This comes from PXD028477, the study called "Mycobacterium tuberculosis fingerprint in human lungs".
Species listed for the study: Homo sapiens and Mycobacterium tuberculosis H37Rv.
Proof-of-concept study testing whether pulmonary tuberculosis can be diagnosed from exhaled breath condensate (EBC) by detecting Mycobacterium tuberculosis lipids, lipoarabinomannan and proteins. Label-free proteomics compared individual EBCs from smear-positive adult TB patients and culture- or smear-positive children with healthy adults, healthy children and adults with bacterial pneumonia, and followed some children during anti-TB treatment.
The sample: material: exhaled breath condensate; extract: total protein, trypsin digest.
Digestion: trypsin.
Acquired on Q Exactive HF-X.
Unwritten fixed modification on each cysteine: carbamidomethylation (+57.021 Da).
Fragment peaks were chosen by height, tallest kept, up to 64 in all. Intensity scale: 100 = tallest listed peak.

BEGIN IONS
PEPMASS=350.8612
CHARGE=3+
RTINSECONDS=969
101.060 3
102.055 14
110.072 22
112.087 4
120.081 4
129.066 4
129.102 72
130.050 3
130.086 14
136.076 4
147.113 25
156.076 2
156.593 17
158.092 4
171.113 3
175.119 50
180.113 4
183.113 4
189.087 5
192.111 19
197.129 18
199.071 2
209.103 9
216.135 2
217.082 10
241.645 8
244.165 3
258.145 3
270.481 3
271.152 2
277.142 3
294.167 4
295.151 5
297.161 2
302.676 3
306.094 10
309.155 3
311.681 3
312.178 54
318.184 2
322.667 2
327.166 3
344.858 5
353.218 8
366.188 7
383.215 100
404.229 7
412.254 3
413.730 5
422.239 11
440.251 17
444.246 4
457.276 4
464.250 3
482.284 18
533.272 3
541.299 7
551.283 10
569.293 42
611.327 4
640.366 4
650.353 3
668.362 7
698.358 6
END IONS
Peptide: KE(-h2o)LSDIAHR
Confidence in the match: possible
Competing matches: KELS(-h2o)DIAHR - unlikely
Observed mass: 1049.562 Da
What each peak is for the leading candidate:
  383.215 y3
  312.178 y2
  175.119 y1
  110.072 H immonium
  192.111 y3 2+
  156.593 y2 2+
  440.251 b4
  422.239 b4-H2O
  209.103 internal-AH
  353.218 b3
  366.188 y3-NH3
  668.362 b6
  698.358 y6
  295.151 y2-NH3
  344.858 parent-H2O 3+
  640.366 a6
  611.327 y5
  294.167 y2-H2O
  158.092 y1-NH3
  112.087 R-NH3 immonium
  412.254 a4
  650.353 b6-H2O
  297.161 y5-H2O 2+
  271.152 y7 3+